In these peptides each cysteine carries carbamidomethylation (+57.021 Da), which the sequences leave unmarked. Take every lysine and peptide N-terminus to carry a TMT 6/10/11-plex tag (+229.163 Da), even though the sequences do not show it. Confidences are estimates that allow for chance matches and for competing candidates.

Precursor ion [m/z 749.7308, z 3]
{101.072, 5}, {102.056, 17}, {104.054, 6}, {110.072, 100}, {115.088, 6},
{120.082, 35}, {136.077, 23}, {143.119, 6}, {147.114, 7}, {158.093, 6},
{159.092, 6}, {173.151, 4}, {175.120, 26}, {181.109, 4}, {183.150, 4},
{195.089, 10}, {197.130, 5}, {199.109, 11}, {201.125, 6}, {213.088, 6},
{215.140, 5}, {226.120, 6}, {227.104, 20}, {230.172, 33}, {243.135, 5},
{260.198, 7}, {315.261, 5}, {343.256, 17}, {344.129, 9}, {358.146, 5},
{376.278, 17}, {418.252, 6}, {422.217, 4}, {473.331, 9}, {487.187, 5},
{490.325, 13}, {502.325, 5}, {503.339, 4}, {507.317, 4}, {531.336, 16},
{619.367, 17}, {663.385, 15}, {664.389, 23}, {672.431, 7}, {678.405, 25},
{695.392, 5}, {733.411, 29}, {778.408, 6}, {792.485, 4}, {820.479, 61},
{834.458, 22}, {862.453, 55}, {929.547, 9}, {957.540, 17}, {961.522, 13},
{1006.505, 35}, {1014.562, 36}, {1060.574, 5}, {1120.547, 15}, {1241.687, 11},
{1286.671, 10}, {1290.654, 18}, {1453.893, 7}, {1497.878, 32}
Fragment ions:
175.120  y1
663.385  y5
778.408  y6
1006.505  y8
1120.547  y9
1290.654  y11
418.252  b2
531.336  b3
678.405  b4
820.479  b6
957.540  b7
1014.562  b8
1241.687  b10
158.093  y1-NH3
503.339  a3
792.485  a6
929.547  a7
195.089  internal HG
197.130  internal TL-H2O
215.140  internal TL
344.129  internal PMD
422.217  internal HGLN
102.056  imm E
104.054  imm M
110.072  imm H
120.082  imm F
230.172  cleaved tag
What it could be:
1) STLFAAHGLNPMDLFVER (0.99)
Chemical formula: C99[13C]4H160N25[15N]O28S
Calculated monoisotopic mass: 2246.1721 Da
Protein: site-specific DNA-methyltransferase (adenine-specific) (H16_A0004, Q0KFR5)
Species: Cupriavidus necator
Order not shown by the fragments: S1-T2, P11-M12, L14-E17

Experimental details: Source organism: Cupriavidus necator H16. Sample details: strain: H16; material: cells. The protease used was trypsin. Source instrument: Q Exactive. The software merged each recognised isotope cluster into one peak at charge 1.